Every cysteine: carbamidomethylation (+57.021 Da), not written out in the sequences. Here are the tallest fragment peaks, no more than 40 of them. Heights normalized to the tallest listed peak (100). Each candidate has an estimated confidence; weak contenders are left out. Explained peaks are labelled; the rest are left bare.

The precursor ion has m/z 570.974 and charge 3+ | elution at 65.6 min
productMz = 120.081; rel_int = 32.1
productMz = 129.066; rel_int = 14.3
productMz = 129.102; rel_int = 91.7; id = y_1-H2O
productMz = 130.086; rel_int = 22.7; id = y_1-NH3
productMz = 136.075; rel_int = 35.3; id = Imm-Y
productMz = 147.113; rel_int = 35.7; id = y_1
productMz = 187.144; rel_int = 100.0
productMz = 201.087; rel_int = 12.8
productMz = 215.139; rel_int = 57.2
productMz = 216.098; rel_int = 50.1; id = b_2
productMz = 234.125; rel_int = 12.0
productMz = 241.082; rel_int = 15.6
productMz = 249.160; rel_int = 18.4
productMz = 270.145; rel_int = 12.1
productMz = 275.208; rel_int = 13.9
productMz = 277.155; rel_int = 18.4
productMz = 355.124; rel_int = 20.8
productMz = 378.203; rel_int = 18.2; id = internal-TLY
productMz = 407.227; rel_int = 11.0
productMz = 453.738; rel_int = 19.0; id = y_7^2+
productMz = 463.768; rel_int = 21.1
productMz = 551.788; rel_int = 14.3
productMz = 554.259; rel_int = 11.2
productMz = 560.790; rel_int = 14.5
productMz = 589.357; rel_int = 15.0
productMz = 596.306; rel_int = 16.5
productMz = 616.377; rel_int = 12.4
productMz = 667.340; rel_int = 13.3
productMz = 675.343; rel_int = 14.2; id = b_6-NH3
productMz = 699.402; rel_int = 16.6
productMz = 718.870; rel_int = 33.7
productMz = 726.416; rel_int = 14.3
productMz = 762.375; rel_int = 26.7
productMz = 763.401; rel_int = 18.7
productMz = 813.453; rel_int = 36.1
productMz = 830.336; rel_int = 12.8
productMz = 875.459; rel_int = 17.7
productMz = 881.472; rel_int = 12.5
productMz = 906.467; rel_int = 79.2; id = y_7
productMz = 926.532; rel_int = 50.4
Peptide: TNVTLYIPQKQYDK - 0.60

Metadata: Taxon: Bacillus atrophaeus ATCC 9372. Sample conditions: strain: ATCC 9372; material: spores; extract: SDS-PAGE single band, trypsin digest. Digestion of the proteins employed trypsin. The measurements were made on Q Exactive HF.